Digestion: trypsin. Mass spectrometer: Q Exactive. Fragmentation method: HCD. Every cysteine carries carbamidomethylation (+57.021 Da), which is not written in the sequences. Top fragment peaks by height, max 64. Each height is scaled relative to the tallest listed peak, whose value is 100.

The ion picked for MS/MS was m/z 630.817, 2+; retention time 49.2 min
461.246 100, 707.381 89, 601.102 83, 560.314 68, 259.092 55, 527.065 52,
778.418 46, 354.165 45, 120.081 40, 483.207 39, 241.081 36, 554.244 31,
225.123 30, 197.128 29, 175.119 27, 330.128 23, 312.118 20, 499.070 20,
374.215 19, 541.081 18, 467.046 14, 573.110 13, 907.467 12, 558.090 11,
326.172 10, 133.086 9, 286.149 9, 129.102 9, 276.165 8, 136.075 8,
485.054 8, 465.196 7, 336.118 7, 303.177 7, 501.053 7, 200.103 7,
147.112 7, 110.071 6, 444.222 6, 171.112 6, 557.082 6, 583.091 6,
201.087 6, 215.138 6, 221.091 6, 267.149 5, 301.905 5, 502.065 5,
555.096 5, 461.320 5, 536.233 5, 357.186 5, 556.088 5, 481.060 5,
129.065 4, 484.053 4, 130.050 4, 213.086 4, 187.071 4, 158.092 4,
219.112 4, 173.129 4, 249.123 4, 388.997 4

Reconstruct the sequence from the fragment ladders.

Charge 2+ and m/z 630.817 put the neutral mass of the precursor at 1259.619 Da.

y series | from C-terminus | start H2O + H+ (19.018):
y1 175.119: +156.101 = R
y2 303.177: +128.058 = Q
y3 374.215: +71.038 = A
y4 461.246: +87.031 = S
y5 560.314: +99.068 = V
y6 707.381: +147.067 = F
y7 778.418: +71.037 = A
y8 907.467: +129.049 = E
Between the last y ion and the whole peptide (MH+): 353.16 = an unread stretch

b ladder as read from the N-terminus, with a proton (1.007) as the base:
b(n) 225.123: +224.116 = an unread stretch
b(n) 354.165: +129.042 = E
b(n) 483.207: +129.042 = E
b(n) 554.244: +71.037 = A

Combined: [224.116 Da]EEAFVSAQR. These steps give only the mass of each gap.

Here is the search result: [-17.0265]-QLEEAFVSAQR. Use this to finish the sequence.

224.116: [-17.0265]-QL, 224.116 by calculation
Its calculated mass is 1259.615 Da, and the precursor gives 1259.619.

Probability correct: 0.99
Peaks accounted for: y1 (175.119) | y2 (303.177) | y3 (374.215) | y4 (461.246) | y5 (560.314) | y6 (707.381) | y7 (778.418) | y8 (907.467) | b2 (225.123) | b3 (354.165) | b4 (483.207) | b5 (554.244) | y1-NH3 (158.092) | y2-NH3 (286.149) | y3-NH3 (357.186) | y4-NH3 (444.222) | b4-H2O (465.196) | b5-H2O (536.233) | a2 (197.128) | a3 (326.172) | internal AQ (200.103) | internal EA (201.087) | internal AF (219.112) | internal EE-H2O (241.081) | internal EE (259.092) | internal EEA-H2O (312.118) | internal EEA (330.128) | Imm-F (120.081)